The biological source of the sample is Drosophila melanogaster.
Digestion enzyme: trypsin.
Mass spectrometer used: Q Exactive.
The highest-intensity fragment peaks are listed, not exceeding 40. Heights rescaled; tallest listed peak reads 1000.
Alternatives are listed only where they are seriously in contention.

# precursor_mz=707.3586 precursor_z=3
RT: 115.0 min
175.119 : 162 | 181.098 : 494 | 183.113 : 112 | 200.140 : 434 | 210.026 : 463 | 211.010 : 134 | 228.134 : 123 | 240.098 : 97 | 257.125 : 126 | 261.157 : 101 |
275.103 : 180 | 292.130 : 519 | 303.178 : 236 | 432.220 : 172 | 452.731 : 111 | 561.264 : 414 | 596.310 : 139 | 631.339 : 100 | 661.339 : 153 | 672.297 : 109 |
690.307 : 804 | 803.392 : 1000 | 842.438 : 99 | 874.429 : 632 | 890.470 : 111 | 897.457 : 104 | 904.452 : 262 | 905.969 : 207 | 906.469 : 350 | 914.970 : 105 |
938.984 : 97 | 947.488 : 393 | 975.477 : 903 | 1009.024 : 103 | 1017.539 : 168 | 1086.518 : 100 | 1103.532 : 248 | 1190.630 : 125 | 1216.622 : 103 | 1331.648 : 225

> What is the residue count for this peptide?
17 residues in total.

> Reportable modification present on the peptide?
No.

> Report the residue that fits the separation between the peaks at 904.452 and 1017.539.
For a gap of 113.087, the match is leucine or isoleucine (L/I), with residue mass 113.084.

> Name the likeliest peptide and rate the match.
{"YQQQLKDIQTALEEEQR": 0.99}

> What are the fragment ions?
803.39: y(6)
975.48: y(8)
690.31: y(5)
874.43: y(7)
292.13: b(2)
561.26: y(4)
906.47: y(15)-NH3^2
904.45: b(7)
1103.53: y(9)
303.18: y(2)
1331.65: y(11)
905.97: y(15)-H2O^2
275.10: b(2)-NH3
432.22: y(3)
1017.54: b(8)
175.12: y(1)
661.34: b(5)
257.13: int QQ
452.73: b(7)^2
672.30: y(5)-H2O
914.97: y(15)^2
1216.62: y(10)
1086.52: y(9)-NH3
842.44: y(14)-NH3^2

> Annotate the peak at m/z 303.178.
Assignment for m/z 303.178: y(2), i.e. the last 2 residues (QR), charge 1+.